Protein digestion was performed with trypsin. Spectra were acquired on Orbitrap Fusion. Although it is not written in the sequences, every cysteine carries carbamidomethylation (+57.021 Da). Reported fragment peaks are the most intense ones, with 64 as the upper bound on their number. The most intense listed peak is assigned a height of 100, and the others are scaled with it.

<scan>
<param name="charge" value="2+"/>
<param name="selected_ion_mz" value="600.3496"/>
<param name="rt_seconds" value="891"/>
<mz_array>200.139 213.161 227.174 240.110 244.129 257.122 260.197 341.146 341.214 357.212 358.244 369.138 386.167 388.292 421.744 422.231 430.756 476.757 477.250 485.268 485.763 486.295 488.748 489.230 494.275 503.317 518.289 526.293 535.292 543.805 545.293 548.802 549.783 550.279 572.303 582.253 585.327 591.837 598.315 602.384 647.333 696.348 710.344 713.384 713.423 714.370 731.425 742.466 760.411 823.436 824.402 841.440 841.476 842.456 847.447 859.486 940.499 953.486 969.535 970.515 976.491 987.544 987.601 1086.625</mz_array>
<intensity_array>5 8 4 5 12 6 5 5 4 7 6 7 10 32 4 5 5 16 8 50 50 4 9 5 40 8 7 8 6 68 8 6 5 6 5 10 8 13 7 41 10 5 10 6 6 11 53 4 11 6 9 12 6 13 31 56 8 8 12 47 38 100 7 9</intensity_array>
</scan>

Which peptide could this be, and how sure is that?
IVQQEVDKIK (0.99)

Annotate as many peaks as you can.
987.544 (y8) | 543.805 (y9++) | 859.486 (y7) | 731.425 (y6) | 485.268 (y8-H2O++) | 485.763 (y8-NH3++) | 970.515 (y8-NH3) | 602.384 (y5) | 494.275 (y8++) | 388.292 (y3) | 842.456 (y7-NH3) | 591.837 (precursor-NH3++) | 244.129 (DK internal) | 969.535 (y8-H2O) | 386.167 (QQE internal) | 1086.625 (y9) | 213.161 (b2) | 503.317 (y4) | 940.499 (b8) | 518.289 (b9-H2O++) | 357.212 (y6-H2O++) | 598.315 (b5) | 713.423 (y6-H2O) | 257.122 (QQ internal) | 535.292 (y9-NH3++) | 841.476 (y7-H2O) | 260.197 (y2) | 486.295 (y4-NH3) | 341.214 (b3)

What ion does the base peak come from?
The annotation at m/z 987.544 is y8, which stands for the last 8 residues (QQEVDKIK), charge 1+.